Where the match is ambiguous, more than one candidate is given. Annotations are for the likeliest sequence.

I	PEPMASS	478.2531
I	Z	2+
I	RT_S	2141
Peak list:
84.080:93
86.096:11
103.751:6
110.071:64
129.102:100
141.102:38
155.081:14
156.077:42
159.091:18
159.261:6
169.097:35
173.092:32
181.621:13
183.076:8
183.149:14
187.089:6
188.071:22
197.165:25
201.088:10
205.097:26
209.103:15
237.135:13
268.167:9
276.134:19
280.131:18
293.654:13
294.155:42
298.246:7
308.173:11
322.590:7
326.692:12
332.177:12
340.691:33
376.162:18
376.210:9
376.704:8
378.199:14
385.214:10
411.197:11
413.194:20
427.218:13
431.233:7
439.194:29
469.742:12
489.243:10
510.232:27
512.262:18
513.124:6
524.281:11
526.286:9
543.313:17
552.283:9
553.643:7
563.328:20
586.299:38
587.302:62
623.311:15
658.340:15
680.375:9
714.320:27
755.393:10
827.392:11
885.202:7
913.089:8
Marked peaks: y_1 at 205.097, y_2 at 276.134, y_3 at 413.194, y_4 at 512.262, y_6 at 714.320, b_5 at 543.313, b_6 at 680.375, b_6²⁺ at 340.691, b_7²⁺ at 376.210, y_1-H2O at 187.089, b_4-NH3 at 427.218, b_5-NH3 at 526.286, b_6-NH3²⁺ at 332.177, p-NH3²⁺ at 469.742, internal-VHA at 308.173, internal-SDVH at 439.194, immonium K-NH3 at 84.080, immonium L/I at 86.096, immonium H at 110.071, immonium W at 159.091
Candidate: KISDVHAW
Estimated confidence: high, 99%
PTMs: none; Monoisotopic mass: 954.4923 Da; Precursor error: -0.7 ppm; Bonds covered: 5 of 7; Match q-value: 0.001; Protein: Remorin (DBP, O80837); Organism: Arabidopsis thaliana; Neutral mass: 954.492 Da; Peptide ends: one end was not made by the enzyme; Stretches of unproven order: K1-I2, S3-D4

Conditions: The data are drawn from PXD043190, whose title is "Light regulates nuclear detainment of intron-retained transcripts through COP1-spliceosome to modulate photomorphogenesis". Sample: Arabidopsis thaliana. Peptides were generated by digestion with trypsin. Measured on Orbitrap Fusion (HCD).